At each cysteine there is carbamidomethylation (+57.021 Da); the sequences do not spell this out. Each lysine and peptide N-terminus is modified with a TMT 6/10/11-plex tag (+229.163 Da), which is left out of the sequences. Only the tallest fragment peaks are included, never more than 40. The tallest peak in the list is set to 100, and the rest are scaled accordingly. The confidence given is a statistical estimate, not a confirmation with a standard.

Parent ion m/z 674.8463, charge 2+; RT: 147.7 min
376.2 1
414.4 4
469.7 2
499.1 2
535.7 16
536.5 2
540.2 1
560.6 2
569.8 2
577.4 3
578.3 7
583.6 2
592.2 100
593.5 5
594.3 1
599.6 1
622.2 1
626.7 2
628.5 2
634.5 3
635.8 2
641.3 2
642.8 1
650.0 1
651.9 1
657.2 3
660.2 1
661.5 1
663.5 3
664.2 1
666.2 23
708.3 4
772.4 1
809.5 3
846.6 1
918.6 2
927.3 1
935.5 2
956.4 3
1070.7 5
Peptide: AIYMTM[Oxidation]NLF
Assignment confidence: 99%
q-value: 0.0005; Cleavage: one end was not made by the enzyme
Peak identities: 666.2 parent-H2O(2+), 1070.7 b7, 414.4 b2, 708.3 b4, 577.4 b3, 956.4 b6, 809.5 b5, 935.5 y7, 641.3 y5

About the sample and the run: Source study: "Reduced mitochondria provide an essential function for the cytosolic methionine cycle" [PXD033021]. Origin (species): Paratrimastix pyriformis. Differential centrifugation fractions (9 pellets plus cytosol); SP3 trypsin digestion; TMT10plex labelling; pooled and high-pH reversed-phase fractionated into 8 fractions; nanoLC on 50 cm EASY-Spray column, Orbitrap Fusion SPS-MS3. Conditions of this sample: material: cells; tmt channels: differential centrifugation subcellular fractions (LOPIT). Peptides were generated by digestion with trypsin. Data were collected with CID fragmentation on Orbitrap Fusion. MS2 resolution: low (0.5 m/z tolerance).